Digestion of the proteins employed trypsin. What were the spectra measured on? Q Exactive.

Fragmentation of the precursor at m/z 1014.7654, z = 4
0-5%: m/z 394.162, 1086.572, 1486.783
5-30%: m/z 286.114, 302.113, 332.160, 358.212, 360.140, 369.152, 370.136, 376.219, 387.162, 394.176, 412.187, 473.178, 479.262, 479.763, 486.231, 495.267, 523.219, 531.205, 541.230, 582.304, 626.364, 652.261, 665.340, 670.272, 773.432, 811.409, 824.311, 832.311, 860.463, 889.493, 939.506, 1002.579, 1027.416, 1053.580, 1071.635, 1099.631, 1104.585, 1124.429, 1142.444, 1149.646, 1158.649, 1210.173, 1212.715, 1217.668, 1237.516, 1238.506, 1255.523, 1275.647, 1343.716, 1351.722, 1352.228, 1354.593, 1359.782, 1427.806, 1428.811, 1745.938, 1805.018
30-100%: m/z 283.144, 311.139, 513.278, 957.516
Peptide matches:
* FYTEEGNWDLVGNNTPIFFIRDPILFPSFIHTQK, probability 99%
Chemical formula: C193H275N45O52
Mass error: +1.7 ppm
Bonds covered: 19 of 33
Precursor neutral mass: 4055.032 Da
Order not shown by the fragments: F1-Y2, G6-W8, G12-T15, P16-I17, F18-D22, P23-I24, T32-K34
Peak annotations:
m/z 957.516: y8
m/z 283.144: a2
m/z 311.139: b2
m/z 513.278: y4
m/z 1104.585: y9
m/z 1158.649: y19²⁺
m/z 1428.811: y12 M+1
m/z 1142.444: b9
m/z 387.162: int(GNNT)
m/z 376.219: y3
m/z 860.463: y7
m/z 1427.806: y12
m/z 412.187: b3
m/z 1352.228: y23²⁺ M+1
m/z 1217.668: y10
m/z 495.267: y4-H2O
m/z 626.364: y5
m/z 360.140: int(TEE)
m/z 773.432: y6
m/z 479.763: y8²⁺ M+1
m/z 479.262: y8²⁺
m/z 302.113: int(WD)
m/z 939.506: y8-H2O
m/z 582.304: int(PSFIH)
m/z 1149.646: y19-H2O²⁺
m/z 1238.506: b10-NH3
m/z 652.261: b5-H2O
m/z 394.176: b3-H2O
m/z 1255.523: b10
m/z 286.114: int(GNN)
m/z 824.311: b7-NH3
m/z 523.219: b4-H2O
m/z 670.272: b5
m/z 1053.580: y17²⁺
m/z 332.160: int(FPS)
m/z 541.230: b4
m/z 358.212: y3-H2O
m/z 1351.722: y23²⁺
m/z 1124.429: b9-H2O
m/z 1237.516: b10-H2O
m/z 473.178: int(GNWD)
m/z 1027.416: b8
m/z 1354.593: b11
m/z 1086.572: y9-H2O
m/z 394.162: int(YTE)